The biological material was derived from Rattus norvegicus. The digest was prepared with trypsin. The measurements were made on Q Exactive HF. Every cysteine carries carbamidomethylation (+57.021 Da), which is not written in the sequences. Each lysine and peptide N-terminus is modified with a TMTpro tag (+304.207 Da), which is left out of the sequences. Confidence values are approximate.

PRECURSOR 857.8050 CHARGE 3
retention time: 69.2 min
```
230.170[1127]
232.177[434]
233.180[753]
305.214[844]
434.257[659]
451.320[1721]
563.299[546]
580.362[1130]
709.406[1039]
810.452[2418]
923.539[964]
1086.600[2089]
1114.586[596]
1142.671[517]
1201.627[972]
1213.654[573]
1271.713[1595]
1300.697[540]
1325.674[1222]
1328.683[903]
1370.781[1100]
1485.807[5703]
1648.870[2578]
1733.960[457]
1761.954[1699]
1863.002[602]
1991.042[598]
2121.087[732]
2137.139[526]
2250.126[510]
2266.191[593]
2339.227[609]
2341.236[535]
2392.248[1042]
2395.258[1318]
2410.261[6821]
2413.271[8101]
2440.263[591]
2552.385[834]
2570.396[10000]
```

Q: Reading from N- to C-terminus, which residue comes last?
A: K (lysine).

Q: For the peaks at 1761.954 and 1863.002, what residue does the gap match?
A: The observed gap, 101.048, agrees with the residue mass of threonine (T), 101.048.

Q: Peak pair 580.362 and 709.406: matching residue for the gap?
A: The gap is 129.044, which matches glutamate (E), residue mass 129.043.

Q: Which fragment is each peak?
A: y1 at 451.320, y2 at 580.362, y3 at 709.406, y4 at 810.452, y5 at 923.539, y6 at 1086.600, y7 at 1201.627, y8 at 1300.697, b1 at 434.257, b2 at 563.299, b4 at 1142.671, b5 at 1271.713, b6 at 1370.781, b7 at 1485.807, b8 at 1648.870, b9 at 1761.954, b10 at 1863.002, b12 at 2121.087, a9 at 1733.960, cleaved tag at 305.214

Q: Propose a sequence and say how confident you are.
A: EEFKEVDYLTEEK, probability 99%